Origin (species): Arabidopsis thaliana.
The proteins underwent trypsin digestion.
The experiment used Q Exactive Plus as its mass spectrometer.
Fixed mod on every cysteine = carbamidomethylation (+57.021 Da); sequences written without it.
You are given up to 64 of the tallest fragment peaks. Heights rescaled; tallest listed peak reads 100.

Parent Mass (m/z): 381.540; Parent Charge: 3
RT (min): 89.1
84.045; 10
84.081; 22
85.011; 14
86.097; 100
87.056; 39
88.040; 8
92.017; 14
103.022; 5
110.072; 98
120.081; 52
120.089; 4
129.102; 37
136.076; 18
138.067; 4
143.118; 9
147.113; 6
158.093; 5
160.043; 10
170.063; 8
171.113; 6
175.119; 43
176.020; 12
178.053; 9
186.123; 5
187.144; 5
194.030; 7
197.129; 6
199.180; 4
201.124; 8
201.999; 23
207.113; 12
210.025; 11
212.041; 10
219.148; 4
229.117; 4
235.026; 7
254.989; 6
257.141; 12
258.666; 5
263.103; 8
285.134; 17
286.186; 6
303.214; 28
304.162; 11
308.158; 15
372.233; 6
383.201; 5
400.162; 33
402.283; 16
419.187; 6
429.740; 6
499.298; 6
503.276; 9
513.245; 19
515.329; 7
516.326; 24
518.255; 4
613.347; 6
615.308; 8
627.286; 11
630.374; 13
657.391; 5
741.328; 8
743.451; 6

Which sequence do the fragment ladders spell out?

The neutral mass is 1141.598 Da for the 3+ precursor at m/z 381.540.

Reading the y ions from the C-terminus, with water plus a proton (19.018) as the start:
y1 175.119: +156.101 = R
y2 303.214: +128.095 = K
y3 402.283: +99.069 = V
y4 516.326: +114.043 = N
y5 630.374: +114.048 = N
y6 743.451: +113.077 = L/I
MH+ - last y ion: 399.15 = unidentified residues

b series, read from the N-terminus, beginning at a proton (1.007):
b2 285.134: +284.127 = possibly F + H (order not shown)
b3 400.162: +115.028 = D
b4 513.245: +113.083 = L/I
b5 627.286: +114.041 = N
b6 741.328: +114.042 = N
Step from the final b ion to the whole peptide (MH+ - H2O): 383.27 = unidentified residues

Combined: [284.127]DLNNVKR. These steps give only the mass of each gap. I and L are not distinguished.

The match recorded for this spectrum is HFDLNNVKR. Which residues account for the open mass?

Gap 284.127 -> HF (284.127)
Its calculated mass is 1141.599 Da, and the precursor gives 1141.598.

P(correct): 99%
Peak identities:
175.119 y1+
303.214 y2+
402.283 y3+
516.326 y4+
258.666 y4++
630.374 y5+
743.451 y6+
372.233 y6++
429.740 y7++
503.276 y8++
285.134 b2+
400.162 b3+
513.245 b4+
627.286 b5+
741.328 b6+
158.093 y1-NH3+
286.186 y2-NH3+
499.298 y4-NH3+
613.347 y5-NH3+
257.141 a2+
201.124 internal-DL-CO
229.117 internal-DL
263.103 internal-FD
84.081 immonium K-NH3
86.097 immonium L/I
87.056 immonium N
88.040 immonium D
110.072 immonium H
120.081 immonium F